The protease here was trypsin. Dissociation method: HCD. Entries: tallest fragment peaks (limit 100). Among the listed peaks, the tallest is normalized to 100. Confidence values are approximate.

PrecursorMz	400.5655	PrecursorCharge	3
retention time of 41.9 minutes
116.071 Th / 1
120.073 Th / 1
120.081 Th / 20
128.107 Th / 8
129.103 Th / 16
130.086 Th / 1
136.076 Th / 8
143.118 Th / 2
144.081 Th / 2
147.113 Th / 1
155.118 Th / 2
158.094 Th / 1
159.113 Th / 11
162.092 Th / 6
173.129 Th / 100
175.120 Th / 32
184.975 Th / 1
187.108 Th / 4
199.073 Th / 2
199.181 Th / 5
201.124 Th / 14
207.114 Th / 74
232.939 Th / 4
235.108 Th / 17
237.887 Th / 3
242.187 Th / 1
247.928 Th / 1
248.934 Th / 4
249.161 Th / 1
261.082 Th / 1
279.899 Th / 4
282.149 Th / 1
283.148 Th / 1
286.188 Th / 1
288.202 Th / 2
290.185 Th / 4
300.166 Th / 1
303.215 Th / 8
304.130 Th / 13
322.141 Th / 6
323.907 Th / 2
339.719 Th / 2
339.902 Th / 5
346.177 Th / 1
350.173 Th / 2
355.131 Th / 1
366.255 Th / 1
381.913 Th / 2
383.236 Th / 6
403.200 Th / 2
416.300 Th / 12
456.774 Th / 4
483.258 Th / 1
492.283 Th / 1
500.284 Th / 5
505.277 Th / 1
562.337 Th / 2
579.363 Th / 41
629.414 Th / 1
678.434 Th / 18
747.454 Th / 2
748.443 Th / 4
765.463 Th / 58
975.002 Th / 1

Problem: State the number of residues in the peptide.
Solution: Number of residues: 10.

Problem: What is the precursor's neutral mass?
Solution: 1198.675 Da [(m/z − 1.00728) × 3].

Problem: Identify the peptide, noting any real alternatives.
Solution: TVSFSVYLKR (confidence 0.99)

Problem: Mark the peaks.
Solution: 173.129 [a2+] | 207.114 [int(SF-CO)] | 765.463 [y6+] | 579.363 [y4+] | 175.120 [y1+] | 120.081 [immonium F] | 678.434 [y5+] | 235.108 [int(SF)] | 201.124 [b2+] | 304.130 [int(SFS-H2O)] | 416.300 [y3+] | 159.113 [int(VS-CO)] | 136.076 [immonium Y] | 303.215 [y2+] | 383.236 [y6++] | 322.141 [int(SFS)] | 500.284 [y8++] | 187.108 [int(VS)] | 748.443 [y6-NH3+] | 290.185 [y4++] | 456.774 [y7++] | 339.719 [y5++] | 562.337 [y4-NH3+] | 350.173 [int(SVY)] | 747.454 [y6-H2O+] | 286.188 [y2-NH3+] | 242.187 [int(LK)] | 158.094 [y1-NH3+]

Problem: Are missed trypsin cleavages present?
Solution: Yes; the enzyme missed 1, after K9.

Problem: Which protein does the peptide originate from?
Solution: Protein PTHB1 (BBS9, Q3SYG4), residues 484 to 493.

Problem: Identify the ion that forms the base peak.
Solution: At m/z 173.129: a2+, corresponding to the first 2 residues (TV), charge 1+, minus CO.